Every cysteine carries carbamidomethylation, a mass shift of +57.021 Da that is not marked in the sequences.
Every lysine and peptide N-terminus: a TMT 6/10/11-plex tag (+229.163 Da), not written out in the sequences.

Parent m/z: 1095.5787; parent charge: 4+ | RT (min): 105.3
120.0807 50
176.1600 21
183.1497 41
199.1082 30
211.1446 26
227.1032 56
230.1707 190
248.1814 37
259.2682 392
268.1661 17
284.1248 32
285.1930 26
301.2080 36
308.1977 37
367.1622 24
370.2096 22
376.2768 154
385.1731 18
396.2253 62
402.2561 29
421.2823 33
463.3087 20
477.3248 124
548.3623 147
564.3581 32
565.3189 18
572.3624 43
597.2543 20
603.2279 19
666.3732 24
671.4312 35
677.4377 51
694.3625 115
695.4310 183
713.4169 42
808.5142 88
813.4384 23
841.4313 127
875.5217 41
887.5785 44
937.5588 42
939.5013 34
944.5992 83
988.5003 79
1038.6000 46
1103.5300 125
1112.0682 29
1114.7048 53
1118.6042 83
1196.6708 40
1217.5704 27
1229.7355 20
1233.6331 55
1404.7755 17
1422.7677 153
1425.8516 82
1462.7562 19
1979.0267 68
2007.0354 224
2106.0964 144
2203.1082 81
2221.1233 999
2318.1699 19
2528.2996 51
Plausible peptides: {"ATYEFFN[Deamidated]NEGFVKVDPPILTGSAPEGTTELFATK": "high, 95%"}
Precursor mass error: -0.3 ppm
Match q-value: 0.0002
Protein match: Asparagine--tRNA ligase (asnS, P39772)
Position in protein: 139-172
Order not shown by the fragments: E9-K13, P17-I18, L19-A23, P24-E25, G26-T27
Peak labels: 376.2768: y(1)+ | 477.3248: y(2)+ | 548.3623: y(3)+ | 695.4310: y(4)+ | 808.5142: y(5)+ | 937.5588: y(6)+ | 1038.6000: y(7)+ | 1196.6708: y(9)+ | 1422.7677: y(11)+ | 301.2080: b(1)+ | 402.2561: b(2)+ | 565.3189: b(3)+ | 694.3625: b(4)+ | 841.4313: b(5)+ | 988.5003: b(6)+ | 1103.5300: b(7)+ | 1217.5704: b(8)+ | 2007.0354: b(13)+ | 2106.0964: b(14)+ | 2221.1233: b(15)+ | 2318.1699: b(16)+ | 2528.2996: b(18)+ | 2203.1082: b(15)-H2O+ | 813.4384: a(5)+ | 1979.0267: a(13)+ | 183.1497: internal PI-CO | 199.1082: internal PE-CO | 211.1446: internal PI | 227.1032: internal PE | 284.1248: internal PEG | 308.1977: internal PPI | 385.1731: internal SAPE | 421.2823: internal PPIL | 572.3624: internal KVD | 671.4312: internal VKVD | 120.0807: imm. F | 230.1707: whole tag

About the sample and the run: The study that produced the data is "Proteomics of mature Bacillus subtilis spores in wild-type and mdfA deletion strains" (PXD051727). The sample was obtained from Bacillus subtilis PY79. Spores lysed in 8 M urea, reduced with TCEP, alkylated with chloroacetamide, digested with LysC and trypsin, C18 desalted, TMT10plex labelled, high-pH reversed-phase fractionated into 8 fractions; nano-UPLC C18 with Orbitrap Fusion Lumos HCD data-dependent acquisition. Recorded for this sample: strain: PY79; material: mature spores; extract: high pH reversed-phase peptide fraction; fraction: 5. Digestion was done with trypsin.